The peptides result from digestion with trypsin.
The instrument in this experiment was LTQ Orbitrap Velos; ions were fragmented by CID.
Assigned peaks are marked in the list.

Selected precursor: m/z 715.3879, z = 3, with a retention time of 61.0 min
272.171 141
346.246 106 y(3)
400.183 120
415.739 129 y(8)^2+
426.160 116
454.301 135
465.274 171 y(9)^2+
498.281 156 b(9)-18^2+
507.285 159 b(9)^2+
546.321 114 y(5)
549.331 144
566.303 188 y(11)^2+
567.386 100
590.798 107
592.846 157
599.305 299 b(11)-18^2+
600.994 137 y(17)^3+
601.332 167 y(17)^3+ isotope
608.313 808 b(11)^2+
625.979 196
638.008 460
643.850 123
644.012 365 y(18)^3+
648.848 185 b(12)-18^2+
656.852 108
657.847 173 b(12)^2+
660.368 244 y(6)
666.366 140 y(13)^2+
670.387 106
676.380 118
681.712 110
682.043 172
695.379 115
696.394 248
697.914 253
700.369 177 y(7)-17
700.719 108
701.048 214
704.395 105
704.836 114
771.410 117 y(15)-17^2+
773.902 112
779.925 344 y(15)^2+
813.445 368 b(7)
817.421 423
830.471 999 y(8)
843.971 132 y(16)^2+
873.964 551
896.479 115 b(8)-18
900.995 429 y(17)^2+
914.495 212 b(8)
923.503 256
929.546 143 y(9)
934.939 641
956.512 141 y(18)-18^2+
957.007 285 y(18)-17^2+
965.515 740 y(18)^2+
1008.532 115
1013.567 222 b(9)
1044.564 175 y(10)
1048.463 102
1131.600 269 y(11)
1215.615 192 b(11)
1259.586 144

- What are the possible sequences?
  TLENKQVTVSDVLGNAEAKK
Conf.: confident